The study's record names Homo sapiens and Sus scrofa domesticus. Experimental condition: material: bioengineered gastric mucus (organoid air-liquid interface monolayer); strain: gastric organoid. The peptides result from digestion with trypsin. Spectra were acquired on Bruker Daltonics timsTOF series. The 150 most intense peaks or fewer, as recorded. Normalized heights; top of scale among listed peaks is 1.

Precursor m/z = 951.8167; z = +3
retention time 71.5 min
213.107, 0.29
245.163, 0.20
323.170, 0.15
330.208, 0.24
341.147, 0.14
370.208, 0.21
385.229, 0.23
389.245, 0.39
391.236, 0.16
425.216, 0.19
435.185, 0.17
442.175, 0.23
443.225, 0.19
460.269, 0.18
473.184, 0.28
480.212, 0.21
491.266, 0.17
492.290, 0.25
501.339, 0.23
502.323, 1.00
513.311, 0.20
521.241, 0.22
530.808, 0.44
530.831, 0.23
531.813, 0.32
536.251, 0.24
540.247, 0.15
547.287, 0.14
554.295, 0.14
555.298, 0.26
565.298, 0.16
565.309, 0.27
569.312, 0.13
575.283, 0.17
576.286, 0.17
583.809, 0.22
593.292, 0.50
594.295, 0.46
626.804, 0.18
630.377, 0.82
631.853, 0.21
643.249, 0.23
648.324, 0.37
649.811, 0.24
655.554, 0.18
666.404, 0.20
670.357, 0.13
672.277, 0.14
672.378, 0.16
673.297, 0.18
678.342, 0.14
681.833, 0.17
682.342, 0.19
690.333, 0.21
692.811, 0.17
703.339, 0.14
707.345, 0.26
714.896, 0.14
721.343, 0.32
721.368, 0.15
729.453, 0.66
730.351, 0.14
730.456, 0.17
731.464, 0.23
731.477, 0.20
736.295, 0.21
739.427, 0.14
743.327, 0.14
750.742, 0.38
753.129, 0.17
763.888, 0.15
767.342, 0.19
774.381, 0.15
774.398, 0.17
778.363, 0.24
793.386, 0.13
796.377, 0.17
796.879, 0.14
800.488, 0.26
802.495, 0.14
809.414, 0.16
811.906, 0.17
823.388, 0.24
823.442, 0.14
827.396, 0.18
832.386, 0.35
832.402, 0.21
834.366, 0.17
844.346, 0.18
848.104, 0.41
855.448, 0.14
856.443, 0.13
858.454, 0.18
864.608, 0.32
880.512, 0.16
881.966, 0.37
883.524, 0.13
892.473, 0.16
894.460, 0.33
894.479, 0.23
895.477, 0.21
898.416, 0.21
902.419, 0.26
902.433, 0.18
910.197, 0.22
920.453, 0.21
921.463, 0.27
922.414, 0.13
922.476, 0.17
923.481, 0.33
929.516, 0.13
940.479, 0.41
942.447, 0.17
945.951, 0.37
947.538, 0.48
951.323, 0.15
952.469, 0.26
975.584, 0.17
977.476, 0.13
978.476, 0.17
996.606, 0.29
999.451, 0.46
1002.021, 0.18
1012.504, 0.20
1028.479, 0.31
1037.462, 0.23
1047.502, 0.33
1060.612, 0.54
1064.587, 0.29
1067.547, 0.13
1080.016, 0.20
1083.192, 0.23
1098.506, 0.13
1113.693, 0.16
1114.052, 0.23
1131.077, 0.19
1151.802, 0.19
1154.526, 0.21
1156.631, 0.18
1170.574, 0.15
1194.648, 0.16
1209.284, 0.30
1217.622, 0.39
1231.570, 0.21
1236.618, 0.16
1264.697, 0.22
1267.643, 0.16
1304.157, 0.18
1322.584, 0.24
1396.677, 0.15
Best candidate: SYATGIQAQGGTNINDAMLM[Oxidation]AVQLLEK [90%]
Modified residues: oxidation on M20; Formula: C121H201N33O42S2; Matched intensity: 25%; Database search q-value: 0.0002; Protein: Inter-alpha-trypsin inhibitor heavy chain H4 (ITIH4, Q3T052); Position in protein: 340-366; Organism: Bos taurus; Observed mass: 2852.428 Da
Peaks accounted for: 502.323 [y4] | 630.377 [y5] | 729.453 [y6] | 1060.612 [y9] | 593.292 [b6] | 947.538 [y8] | 530.808 [y9++] | 389.245 [y3] | 721.343 [b7] | 996.606 [y9-CH4SO] | 800.488 [y7] | 1231.570 [b13-H2O] | 480.212 [b5] | 920.453 [b9] | 370.208 [internal-GIQA] | 631.853 [y11++] | 443.225 [internal-TNIN] | 1131.077 [y21++] | 902.433 [b9-H2O] | 575.283 [b6-H2O] | 730.456 [y6 M+1] | 565.298 [a6] | 774.381 [b8-H2O] | 703.339 [b7-H2O] | 883.524 [y8-CH4SO] | 929.516 [y8-H2O] | 977.476 [b10]